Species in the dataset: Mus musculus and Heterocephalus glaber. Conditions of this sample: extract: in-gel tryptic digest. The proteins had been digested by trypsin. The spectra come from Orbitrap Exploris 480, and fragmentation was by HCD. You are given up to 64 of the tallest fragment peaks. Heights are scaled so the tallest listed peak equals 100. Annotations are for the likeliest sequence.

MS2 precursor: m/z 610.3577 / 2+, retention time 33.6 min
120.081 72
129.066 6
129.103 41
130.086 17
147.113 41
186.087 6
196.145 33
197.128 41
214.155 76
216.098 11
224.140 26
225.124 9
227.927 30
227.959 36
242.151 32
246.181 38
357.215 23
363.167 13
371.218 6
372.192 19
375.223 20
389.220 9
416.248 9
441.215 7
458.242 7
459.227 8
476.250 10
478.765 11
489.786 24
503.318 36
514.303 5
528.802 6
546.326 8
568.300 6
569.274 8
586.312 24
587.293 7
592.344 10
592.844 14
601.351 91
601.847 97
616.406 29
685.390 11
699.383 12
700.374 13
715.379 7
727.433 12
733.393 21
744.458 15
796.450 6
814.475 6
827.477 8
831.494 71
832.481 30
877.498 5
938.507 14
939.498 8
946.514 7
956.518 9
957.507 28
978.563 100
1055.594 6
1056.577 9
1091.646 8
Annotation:
  147.113 y1
  246.181 y2
  375.223 y3
  503.318 y4
  616.406 y5
  744.458 y6
  831.494 y7
  416.248 y7²⁺
  978.563 y8
  489.786 y8²⁺
  1091.646 y9
  546.326 y9²⁺
  242.151 b2
  389.220 b3
  476.250 b4
  129.103 y1-H2O
  130.086 y1-NH3
  357.215 y3-H2O
  727.433 y6-NH3
  814.475 y7-NH3
  224.140 b2-H2O
  225.124 b2-NH3
  372.192 b3-NH3
  458.242 b4-H2O
  459.227 b4-NH3
  699.383 b6-H2O
  700.374 b6-NH3
  827.477 b7-H2O
  956.518 b8-H2O
  957.507 b8-NH3
  478.765 b8-H2O²⁺
  1055.594 b9-H2O
  1056.577 b9-NH3
  214.155 a2
  601.351 p-H2O²⁺
  601.847 p-NH3²⁺
  216.098 internal-SQ
  363.167 internal-FSQ
  120.081 immonium F
Matches:
* QLFSQIKEVK (confident)
Chemical formula: C56H94N14O16; Calculated mass: 1218.6972 Da; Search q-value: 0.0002; Order not fixed by the main ion series: none